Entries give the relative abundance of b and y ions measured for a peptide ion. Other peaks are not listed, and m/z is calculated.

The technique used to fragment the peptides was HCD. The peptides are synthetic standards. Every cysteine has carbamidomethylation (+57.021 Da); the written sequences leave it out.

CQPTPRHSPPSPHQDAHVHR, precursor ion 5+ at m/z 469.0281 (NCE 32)
175.12 | 83 = y1
274.66 | 14 = y4^2+
289.10 | 62 = b2
310.17 | 62 = y5^2+
312.18 | 46 = y2
366.18 | 14 = y9^3+
411.25 | 54 = y3
431.72 | 14 = y7^2+
459.90 | 38 = y12^3+
500.25 | 61 = y8^2+
531.25 | 11 = b9^2+
548.31 | 34 = y4
548.77 | 100 = y9^2+
592.29 | 71 = y10^2+
618.98 | 90 = y16^3+
640.82 | 46 = y11^2+
652.66 | 38 = y17^3+
689.34 | 52 = y12^2+
734.37 | 50 = y6
862.43 | 50 = y7

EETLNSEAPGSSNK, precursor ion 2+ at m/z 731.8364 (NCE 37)
147.11 | 3 = y1
259.09 | 18 = b2
261.16 | 7 = y2
348.19 | 10 = y3
360.14 | 10 = b3
395.19 | 1 = y8^2+
435.22 | 7 = y4
473.22 | 1 = b4
492.24 | 7 = y5
587.27 | 1 = b5
589.29 | 100 = y6
660.33 | 27 = y7
674.30 | 1 = b6
789.37 | 6 = y8
876.41 | 13 = y9
990.45 | 14 = y10
1103.53 | 3 = y11
1204.58 | 2 = y12

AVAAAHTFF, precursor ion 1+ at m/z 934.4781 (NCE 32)
171.11 | 10 = b2
242.15 | 38 = b3
313.15 | 3 = y2
313.19 | 52 = b4
384.22 | 38 = b5
521.28 | 97 = b6
551.26 | 68 = y4
622.33 | 100 = b7
693.34 | 6 = y6
764.37 | 12 = y7
769.40 | 32 = b8

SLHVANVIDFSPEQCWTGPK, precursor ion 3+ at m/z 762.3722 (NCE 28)
147.11 | 9 = y1
201.12 | 11 = b2
244.17 | 12 = y2
301.19 | 15 = y3
338.18 | 14 = b3
361.20 | 5 = b7^2+
402.23 | 12 = y4
417.75 | 6 = b8^2+
437.25 | 10 = b4
438.71 | 5 = y7^2+
475.26 | 19 = b9^2+
508.29 | 10 = b5
548.79 | 5 = b10^2+
551.75 | 100 = y9^2+
588.31 | 12 = y5
592.31 | 8 = b11^2+
595.27 | 20 = y10^2+
622.33 | 20 = b6
721.40 | 68 = b7
748.34 | 17 = y6
834.48 | 24 = b8
876.40 | 22 = y7
949.51 | 45 = b9
1005.45 | 8 = y8
1096.58 | 12 = b10
1102.50 | 87 = y9
1183.61 | 17 = b11
1189.53 | 13 = y10
1451.63 | 6 = y12

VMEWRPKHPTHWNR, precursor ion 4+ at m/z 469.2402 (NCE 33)
175.12 | 49 = y1
289.16 | 7 = y2
306.65 | 32 = y4^2+
357.18 | 9 = y5^2+
405.70 | 100 = y6^2+
464.25 | 6 = b7^2+
474.23 | 49 = y7^2+
475.24 | 41 = y3
505.60 | 28 = y11^3+
548.61 | 50 = y12^3+
586.81 | 7 = y9^2+
592.30 | 100 = y13^3+
612.30 | 41 = y4
713.35 | 31 = y5
757.90 | 9 = y11^2+
810.40 | 76 = y6
822.42 | 8 = y12^2+
947.46 | 11 = y7

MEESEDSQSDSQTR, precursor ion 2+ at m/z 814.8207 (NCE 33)
175.12 | 12 = y1
261.09 | 100 = b2
276.17 | 16 = y2
390.13 | 44 = b3
404.23 | 7 = y3
477.16 | 13 = b4
491.26 | 52 = y4
606.28 | 26 = y5
684.78 | 2 = y12^2+
693.32 | 79 = y6
721.23 | 6 = b6
749.30 | 2 = y13^2+
808.27 | 3 = b7
821.37 | 36 = y7
908.41 | 73 = y8
1023.43 | 91 = y9
1152.48 | 41 = y10
1239.51 | 75 = y11
1368.55 | 50 = y12
1497.59 | 7 = y13

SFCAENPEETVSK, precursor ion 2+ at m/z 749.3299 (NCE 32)
147.11 | 6 = y1
234.14 | 25 = y2
235.11 | 22 = b2
333.21 | 10 = y3
395.14 | 25 = b3
395.20 | 3 = y7^2+
434.26 | 21 = y4
466.18 | 7 = b4
563.30 | 15 = y5
595.22 | 5 = b5
632.28 | 5 = y11^2+
692.35 | 6 = y6
709.26 | 1 = b6
789.40 | 100 = y7
903.44 | 48 = y8
1032.48 | 37 = y9
1103.52 | 44 = y10
1263.55 | 28 = y11

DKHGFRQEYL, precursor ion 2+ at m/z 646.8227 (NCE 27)
132.10 | 2 = y1
244.13 | 11 = b2
295.17 | 6 = y2
381.19 | 10 = b3
499.74 | 22 = b8^2+
525.26 | 100 = y8^2+
581.28 | 35 = b9^2+
589.31 | 28 = y9^2+
708.37 | 3 = y5
855.44 | 4 = y6
912.46 | 41 = y7
998.48 | 4 = b8
1049.52 | 23 = y8

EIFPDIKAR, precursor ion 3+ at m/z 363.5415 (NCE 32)
175.12 | 59 = y1
244.17 | 13 = y4^2+
246.16 | 19 = y2
301.68 | 8 = y5^2+
350.21 | 100 = y6^2+
374.25 | 28 = y3
423.75 | 4 = y7^2+
487.34 | 55 = y4
602.36 | 75 = y5
699.41 | 19 = y6

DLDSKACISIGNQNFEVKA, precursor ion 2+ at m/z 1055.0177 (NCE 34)
218.15 | 100 = y2
229.12 | 56 = b2
317.22 | 30 = y3
344.15 | 71 = b3
431.18 | 24 = b4
446.26 | 22 = y4
560.29 | 20 = y10^2+
630.31 | 79 = b6
707.37 | 13 = y6
790.34 | 44 = b7
903.42 | 41 = b8
949.47 | 15 = y8
1006.50 | 46 = y9
1103.54 | 15 = b10
1119.58 | 17 = y10
1206.61 | 48 = y11
1319.70 | 18 = y12

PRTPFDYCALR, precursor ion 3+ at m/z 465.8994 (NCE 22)
175.12 | 8 = y1
178.11 | 1 = b3^2+
180.12 | 1 = y3^2+
226.63 | 3 = b4^2+
254.16 | 4 = b2
260.14 | 20 = y4^2+
288.20 | 15 = y2
300.17 | 15 = b5^2+
341.67 | 41 = y5^2+
355.21 | 5 = b3
357.68 | 100 = b6^2+
359.24 | 67 = y3
399.18 | 8 = y6^2+
439.21 | 28 = b7^2+
519.27 | 93 = y4
554.75 | 5 = b9^2+
571.77 | 3 = y9^2+
599.33 | 15 = b5
649.82 | 3 = y10^2+
682.33 | 35 = y5
714.36 | 54 = b6
797.36 | 20 = y6
877.42 | 12 = b7
944.43 | 1 = y7